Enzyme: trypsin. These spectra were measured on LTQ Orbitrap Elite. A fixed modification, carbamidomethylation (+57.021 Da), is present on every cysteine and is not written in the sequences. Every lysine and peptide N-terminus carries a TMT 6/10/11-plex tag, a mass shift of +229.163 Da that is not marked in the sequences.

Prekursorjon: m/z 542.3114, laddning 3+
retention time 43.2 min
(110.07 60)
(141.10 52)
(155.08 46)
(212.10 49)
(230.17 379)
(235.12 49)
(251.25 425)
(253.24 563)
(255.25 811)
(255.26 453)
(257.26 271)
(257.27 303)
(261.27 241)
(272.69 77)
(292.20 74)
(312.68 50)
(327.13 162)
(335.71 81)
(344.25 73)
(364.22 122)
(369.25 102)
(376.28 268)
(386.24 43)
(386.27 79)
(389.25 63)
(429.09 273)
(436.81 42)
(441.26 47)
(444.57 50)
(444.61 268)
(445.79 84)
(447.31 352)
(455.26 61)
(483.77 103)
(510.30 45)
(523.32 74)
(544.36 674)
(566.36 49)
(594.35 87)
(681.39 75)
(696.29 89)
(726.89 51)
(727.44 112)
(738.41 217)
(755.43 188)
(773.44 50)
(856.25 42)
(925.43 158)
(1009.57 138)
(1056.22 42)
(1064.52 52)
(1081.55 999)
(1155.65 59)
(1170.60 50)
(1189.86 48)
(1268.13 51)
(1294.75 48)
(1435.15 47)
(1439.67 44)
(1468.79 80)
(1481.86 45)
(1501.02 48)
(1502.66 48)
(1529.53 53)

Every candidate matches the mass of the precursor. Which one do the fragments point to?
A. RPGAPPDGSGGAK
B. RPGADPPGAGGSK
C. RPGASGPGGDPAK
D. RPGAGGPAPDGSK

C - RPGASGPGGDPAK.

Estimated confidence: very high, 99%
Fragment matches:
* 376.28 = y1
* 447.31 = y2
* 544.36 = y3
* 272.69 = y3^2
* 773.44 = y6
* 386.27 = b1
* 755.43 = b6
* 455.26 = b8^2
* 483.77 = b9^2
* 1081.55 = b10
* 523.32 = b3-NH3
* 594.35 = b4-NH3
* 681.39 = b5-NH3
* 738.41 = b6-NH3
* 1064.52 = b10-NH3
* 727.44 = a6
* 212.10 = int(GPG)
* 327.13 = int(PGGD)
* 230.17 = tag ion